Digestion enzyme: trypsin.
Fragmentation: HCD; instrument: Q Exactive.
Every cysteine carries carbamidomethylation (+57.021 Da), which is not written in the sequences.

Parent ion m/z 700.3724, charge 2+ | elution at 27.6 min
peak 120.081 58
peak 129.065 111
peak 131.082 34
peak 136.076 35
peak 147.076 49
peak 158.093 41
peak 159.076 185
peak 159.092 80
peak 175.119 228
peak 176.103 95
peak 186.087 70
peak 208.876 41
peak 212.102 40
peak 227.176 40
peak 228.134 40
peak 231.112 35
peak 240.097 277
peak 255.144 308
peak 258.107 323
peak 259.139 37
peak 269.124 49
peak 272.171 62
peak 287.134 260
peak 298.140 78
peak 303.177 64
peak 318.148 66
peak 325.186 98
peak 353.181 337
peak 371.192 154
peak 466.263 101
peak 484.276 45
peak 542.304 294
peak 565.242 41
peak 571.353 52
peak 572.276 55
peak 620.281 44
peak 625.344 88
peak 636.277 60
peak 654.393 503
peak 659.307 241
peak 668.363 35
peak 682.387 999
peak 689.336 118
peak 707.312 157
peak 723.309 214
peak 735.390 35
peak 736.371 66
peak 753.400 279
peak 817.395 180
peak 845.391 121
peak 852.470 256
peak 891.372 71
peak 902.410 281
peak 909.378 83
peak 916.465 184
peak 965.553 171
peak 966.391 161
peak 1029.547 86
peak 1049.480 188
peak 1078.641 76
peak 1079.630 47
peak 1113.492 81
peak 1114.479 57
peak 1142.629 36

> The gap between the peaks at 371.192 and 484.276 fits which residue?
Peak-to-peak difference 113.084; matches leucine or isoleucine (L/I), residue mass 113.084.

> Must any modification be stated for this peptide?
Yes (oxidation on M7).

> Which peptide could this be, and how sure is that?
EQLLVQM(ox)PAGAAR - secure, 99%

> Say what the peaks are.
353.181 b3-H2O, 258.107 b2, 542.304 y6, 753.400 y8-CH4SO, 240.097 b2-H2O, 852.470 y9-CH4SO, 175.119 y1, 916.465 y9, 817.395 y8, 965.553 y10-CH4SO, 371.192 b3, 689.336 y7, 466.263 b4-H2O, 625.344 y7-CH4SO, 1029.547 y10, 1078.641 y11-CH4SO, 484.276 b4, 158.093 y1-NH3, 1142.629 y11